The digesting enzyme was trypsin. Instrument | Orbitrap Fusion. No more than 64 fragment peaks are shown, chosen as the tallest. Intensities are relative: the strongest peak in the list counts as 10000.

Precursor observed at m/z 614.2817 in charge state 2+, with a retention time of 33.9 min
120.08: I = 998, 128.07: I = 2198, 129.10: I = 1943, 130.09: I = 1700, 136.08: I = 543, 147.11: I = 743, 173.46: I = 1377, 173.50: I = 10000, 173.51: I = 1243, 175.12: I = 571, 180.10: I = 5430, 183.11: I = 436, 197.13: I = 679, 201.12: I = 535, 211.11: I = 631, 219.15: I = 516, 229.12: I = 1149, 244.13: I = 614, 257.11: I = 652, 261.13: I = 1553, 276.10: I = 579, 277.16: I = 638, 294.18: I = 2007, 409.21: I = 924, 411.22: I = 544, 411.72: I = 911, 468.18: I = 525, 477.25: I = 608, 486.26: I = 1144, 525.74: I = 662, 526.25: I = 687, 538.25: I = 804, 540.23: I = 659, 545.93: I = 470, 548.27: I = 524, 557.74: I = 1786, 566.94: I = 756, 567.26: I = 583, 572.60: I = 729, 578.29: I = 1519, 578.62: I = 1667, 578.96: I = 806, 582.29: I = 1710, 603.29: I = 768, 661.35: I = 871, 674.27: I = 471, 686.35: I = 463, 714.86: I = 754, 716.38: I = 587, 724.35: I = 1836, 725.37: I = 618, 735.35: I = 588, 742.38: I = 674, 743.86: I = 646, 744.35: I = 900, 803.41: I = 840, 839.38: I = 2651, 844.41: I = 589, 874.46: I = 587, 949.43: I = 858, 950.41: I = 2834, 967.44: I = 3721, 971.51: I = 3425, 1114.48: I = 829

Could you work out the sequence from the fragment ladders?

Precursor at m/z 614.2817 and 2+, hence neutral mass 1226.549 Da.

y ions read from the C-terminal end; the starting point is water plus a proton (19.018):
y1 147.11: +128.09 = K
y2 294.18: +147.07 = F
y3 409.21: +115.03 = D
y4 538.25: +129.04 = E
y6 724.35: +186.10 = possibly S + V (order not shown)
y7 839.38: +115.03 = D
y8 967.44: +128.06 = Q
y9 1114.48: +147.04 = M(+15.99)
Spacing between the final y ion and MH+: 113.08 = L/I

From these steps alone: LM[Oxidation]QD{186.10}EDFK. Any L could be I.

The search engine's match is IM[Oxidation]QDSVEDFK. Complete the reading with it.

Gap 186.10 -> SV (186.100)
Calculated mass 1226.549 Da; observed 1226.549 Da.

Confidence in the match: 99%
Fragment assignments: y1 (147.11), y2 (294.18), y3 (409.21), y4 (538.25), y6 (724.35), y7 (839.38), y8 (967.44), y9 (1114.48), y9++ (557.74), b2 (261.13), y1-H2O (129.10), y1-NH3 (130.09), y2-NH3 (277.16), y8-H2O (949.43), y8-NH3 (950.41), y9-CH4SO++ (525.74), b2-CH4SO (197.13), parent-CH4SO++ (582.29), F immonium (120.08)